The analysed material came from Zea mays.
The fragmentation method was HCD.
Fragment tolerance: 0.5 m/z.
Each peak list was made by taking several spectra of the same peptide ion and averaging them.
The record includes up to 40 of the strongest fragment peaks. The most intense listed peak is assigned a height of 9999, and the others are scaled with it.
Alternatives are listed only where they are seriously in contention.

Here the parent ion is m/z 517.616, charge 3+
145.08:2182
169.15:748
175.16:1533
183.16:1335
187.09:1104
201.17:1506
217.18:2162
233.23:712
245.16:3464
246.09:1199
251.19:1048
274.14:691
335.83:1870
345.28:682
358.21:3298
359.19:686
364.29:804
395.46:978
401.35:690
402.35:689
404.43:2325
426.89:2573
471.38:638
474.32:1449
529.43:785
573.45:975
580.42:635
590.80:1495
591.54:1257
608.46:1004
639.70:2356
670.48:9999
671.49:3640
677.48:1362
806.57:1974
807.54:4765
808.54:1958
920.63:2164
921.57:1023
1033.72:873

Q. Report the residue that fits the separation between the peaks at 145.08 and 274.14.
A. Peak-to-peak difference 129.06; matches glutamate (E), residue mass 129.04.

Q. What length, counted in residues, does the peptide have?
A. It contains 14 residues.

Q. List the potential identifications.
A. SGEPFIIHPVEVAR [99%]

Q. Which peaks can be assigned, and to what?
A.
* 145.08 = b2+
* 175.16 = y1+
* 274.14 = b3+
* 335.83 = y6++
* 345.28 = y3+
* 395.46 = y7-H2O++
* 404.43 = y7++
* 426.89 = y11+++
* 474.32 = y4+
* 573.45 = y5+
* 590.80 = y10++
* 639.70 = y11++
* 670.48 = y6+
* 671.49 = y6+ 13C
* 807.54 = y7+
* 808.54 = y7+ 13C
* 920.63 = y8+
* 921.57 = y8+ 13C
* 1033.72 = y9+

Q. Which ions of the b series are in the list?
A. b2 and b3.